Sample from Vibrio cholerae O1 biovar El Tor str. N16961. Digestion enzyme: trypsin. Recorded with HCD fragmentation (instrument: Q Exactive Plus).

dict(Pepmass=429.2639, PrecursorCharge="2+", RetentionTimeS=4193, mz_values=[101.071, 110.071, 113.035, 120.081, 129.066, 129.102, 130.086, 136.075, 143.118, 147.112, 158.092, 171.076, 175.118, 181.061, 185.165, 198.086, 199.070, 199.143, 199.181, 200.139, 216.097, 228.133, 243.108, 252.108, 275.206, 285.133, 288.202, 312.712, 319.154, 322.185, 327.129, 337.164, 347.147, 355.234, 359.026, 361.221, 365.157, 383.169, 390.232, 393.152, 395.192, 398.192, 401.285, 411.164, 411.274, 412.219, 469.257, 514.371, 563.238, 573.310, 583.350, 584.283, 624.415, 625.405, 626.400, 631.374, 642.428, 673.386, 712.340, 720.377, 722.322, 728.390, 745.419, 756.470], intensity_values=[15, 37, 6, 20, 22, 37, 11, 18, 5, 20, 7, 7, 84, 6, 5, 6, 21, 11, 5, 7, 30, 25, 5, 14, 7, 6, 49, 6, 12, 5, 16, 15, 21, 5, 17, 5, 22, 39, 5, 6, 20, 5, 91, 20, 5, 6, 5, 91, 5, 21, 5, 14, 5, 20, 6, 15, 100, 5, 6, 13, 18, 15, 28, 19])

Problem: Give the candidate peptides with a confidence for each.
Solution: TNQLLIR
Est. probability: 99%

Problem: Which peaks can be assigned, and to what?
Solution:
101.07 Imm-Q
158.09 y1-17
175.12 y1
198.09 b2-18
199.07 b2-17
216.10 b2
243.11 int. NQ
288.20 y2
327.13 b3-17
355.23 int. QLL
401.29 y3
514.37 y4
625.41 y5-17
642.43 y5
756.47 y6

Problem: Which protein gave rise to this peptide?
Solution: Hemagglutinin/protease regulatory protein (hapR, A0A655XL55), residues 136 to 142.

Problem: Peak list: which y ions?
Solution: y1, y2, y3, y4, y5 and y6.

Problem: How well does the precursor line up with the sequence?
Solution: The mass error is +0.2 ppm, as the calculated m/z is 429.2638.

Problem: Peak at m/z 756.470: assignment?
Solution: The identity of the m/z 756.470 peak is y6: the last 6 residues (NQLLIR), charge 1+.